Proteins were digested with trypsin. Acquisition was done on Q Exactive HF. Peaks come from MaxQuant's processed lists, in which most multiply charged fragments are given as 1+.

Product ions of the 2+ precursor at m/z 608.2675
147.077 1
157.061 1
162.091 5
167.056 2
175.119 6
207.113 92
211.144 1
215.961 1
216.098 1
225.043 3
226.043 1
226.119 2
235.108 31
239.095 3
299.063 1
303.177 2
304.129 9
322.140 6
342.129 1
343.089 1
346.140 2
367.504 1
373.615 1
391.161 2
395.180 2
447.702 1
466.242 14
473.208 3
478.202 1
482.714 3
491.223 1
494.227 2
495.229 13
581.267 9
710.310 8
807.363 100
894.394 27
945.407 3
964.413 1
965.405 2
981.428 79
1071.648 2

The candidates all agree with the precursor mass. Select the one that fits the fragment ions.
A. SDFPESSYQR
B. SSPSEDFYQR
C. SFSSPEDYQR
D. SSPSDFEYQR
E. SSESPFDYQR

C; SFSSPEDYQR. Counting the matched b and y ions gives 3 for A, 3 for B, 12 for C, 3 for D and 4 for E.

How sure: firm
Fragment ions: 175.119 (y1) | 207.113 (a2) | 235.108 (b2) | 303.177 (y2) | 304.129 (b3-H2O) | 322.140 (b3) | 342.129 (PED internal) | 391.161 (b4-H2O) | 395.180 (y6-H2O++) | 447.702 (y7++) | 466.242 (y3) | 491.223 (y8++) | 581.267 (y4) | 710.310 (y5) | 807.363 (y6) | 894.394 (y7) | 981.428 (y8)